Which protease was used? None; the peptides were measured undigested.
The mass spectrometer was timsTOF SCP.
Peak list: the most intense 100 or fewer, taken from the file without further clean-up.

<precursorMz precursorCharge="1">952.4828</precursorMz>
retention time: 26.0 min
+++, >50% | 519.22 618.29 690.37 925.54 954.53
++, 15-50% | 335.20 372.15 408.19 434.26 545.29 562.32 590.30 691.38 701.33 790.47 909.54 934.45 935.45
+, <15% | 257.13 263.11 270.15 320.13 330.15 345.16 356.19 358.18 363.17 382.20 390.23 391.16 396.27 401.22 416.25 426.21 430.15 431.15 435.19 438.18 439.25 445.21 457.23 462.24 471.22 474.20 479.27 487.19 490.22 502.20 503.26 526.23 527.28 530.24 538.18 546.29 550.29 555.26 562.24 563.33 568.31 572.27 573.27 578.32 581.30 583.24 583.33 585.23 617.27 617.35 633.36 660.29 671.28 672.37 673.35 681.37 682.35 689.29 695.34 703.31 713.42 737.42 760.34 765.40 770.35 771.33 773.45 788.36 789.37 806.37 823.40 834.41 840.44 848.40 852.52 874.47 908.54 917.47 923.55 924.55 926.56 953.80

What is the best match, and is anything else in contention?
FDGAQVTSK 99%

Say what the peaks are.
257.13 (GAQ internal); 263.11 (b(2)); 320.13 (b(3)); 335.20 (y(3)); 356.19 (GAQV internal); 363.17 (a(4)); 372.15 (DGAQ internal); 391.16 (b(4)); 416.25 (y(4)-H2O); 434.26 (y(4)); 502.20 (b(5)-NH3); 519.22 (b(5)); 545.29 (y(5)-NH3); 546.29 (y(5)-NH3 M+1); 562.32 (y(5)); 563.33 (y(5) M+1); 590.30 (a(6)); 618.29 (b(6)); 633.36 (y(6)); 672.37 (y(7)-H2O); 673.35 (y(7)-NH3); 690.37 (y(7)); 691.38 (y(7) M+1); 701.33 (b(7)-H2O); 788.36 (b(8)-H2O); 789.37 (b(8)-H2O M+1); 806.37 (b(8)); 934.45 (precursor-H2O); 935.45 (precursor-H2O M+1)

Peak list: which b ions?
b2, b3, b4, b5, b6 and b8.

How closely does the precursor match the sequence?
The calculated m/z is 952.4734, so the error is +9.8 ppm.